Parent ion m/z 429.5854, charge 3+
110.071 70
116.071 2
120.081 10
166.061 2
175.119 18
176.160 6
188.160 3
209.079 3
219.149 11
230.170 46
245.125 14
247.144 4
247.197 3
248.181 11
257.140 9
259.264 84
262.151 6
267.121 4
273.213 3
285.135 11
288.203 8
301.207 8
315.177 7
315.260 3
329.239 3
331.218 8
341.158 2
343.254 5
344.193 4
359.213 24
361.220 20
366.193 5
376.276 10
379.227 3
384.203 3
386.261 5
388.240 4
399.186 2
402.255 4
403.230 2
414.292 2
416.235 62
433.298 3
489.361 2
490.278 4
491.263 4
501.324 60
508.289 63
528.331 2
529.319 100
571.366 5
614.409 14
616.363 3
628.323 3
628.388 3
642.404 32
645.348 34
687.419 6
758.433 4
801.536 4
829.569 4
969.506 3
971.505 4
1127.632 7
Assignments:
529.319 → b3
110.071 → H immonium
508.289 → y4
416.235 → b2
501.324 → a3
230.170 → whole tag
645.348 → y5
642.404 → b4
359.213 → b1
361.220 → y3
175.119 → y1
614.409 → a4
245.125 → y2-NH3
219.149 → FV-CO internal
285.135 → HF internal
120.081 → F immonium
257.140 → HF-CO internal
331.218 → a1
262.151 → y2
388.240 → a2
247.144 → FV internal
491.263 → y4-NH3
344.193 → y3-NH3
490.278 → y4-H2O
758.433 → y6
628.323 → y5-NH3
384.203 → HFV internal
Suggested sequence: (+229.16)-EGLIHFVSR, firm, 99%
PTMs: a TMT 6/10/11-plex tag on the N-terminus
Elemental formula: C56[13C]4H96N15[15N]O15
Calculated mass: 1285.7346 Da
Precursor error: -0.1 ppm

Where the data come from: Source organism: Bacillus subtilis PY79. Sample conditions: strain: PY79; material: mature spores; extract: high pH reversed-phase peptide fraction; fraction: 5. Proteolysis: trypsin. For these measurements the instrument was Orbitrap Fusion.